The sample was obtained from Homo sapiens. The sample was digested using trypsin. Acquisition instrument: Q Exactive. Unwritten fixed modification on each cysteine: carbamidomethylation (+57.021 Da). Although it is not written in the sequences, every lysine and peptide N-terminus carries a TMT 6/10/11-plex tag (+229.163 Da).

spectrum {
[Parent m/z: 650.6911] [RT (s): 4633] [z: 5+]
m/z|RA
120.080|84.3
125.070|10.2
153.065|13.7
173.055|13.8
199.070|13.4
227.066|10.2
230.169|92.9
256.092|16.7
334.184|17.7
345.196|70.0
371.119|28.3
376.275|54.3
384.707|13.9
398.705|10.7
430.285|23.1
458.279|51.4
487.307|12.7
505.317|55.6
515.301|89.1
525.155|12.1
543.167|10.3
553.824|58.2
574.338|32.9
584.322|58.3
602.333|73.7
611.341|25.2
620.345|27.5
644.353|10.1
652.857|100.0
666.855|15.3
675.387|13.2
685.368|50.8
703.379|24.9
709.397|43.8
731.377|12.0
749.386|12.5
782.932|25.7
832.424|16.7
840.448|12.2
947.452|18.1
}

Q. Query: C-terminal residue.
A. Lysine [K].

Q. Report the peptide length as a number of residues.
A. The peptide is 22 residues long.

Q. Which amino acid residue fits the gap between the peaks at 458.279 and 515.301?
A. Subtraction gives 57.022, which matches the residue mass of glycine (G) (57.021).

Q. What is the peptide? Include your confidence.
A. DLGSTEDGDGT(ph)DDFLT(ph)DKEDEK
Chance of being right: 0.99

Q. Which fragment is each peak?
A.
120.080 imm. F
173.055 internal DG
230.169 cleaved tag
345.196 b1
376.275 y1
430.285 a2
458.279 b2
487.307 a3
505.317 y2
515.301 b3
553.824 y5^2
574.338 a4
584.322 b4-H2O
602.333 b4
611.341 y6^2
620.345 y3
652.857 y7-H3PO4^2
675.387 a5
685.368 b5-H2O
703.379 b5
709.397 y8-H3PO4^2
731.377 y4-H2O
749.386 y4
782.932 y9-H3PO4^2
832.424 b6
840.448 y10-H3PO4^2
947.452 b7

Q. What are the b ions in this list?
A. b1, b2, b3, b4, b5, b6 and b7.

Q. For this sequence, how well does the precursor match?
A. Computed m/z 650.6901, giving +1.5 ppm error.

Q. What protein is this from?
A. Surfeit locus protein 2 (SURF2, Q15527), residues 180 to 201.

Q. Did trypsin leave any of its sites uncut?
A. 1 skipped, after K18.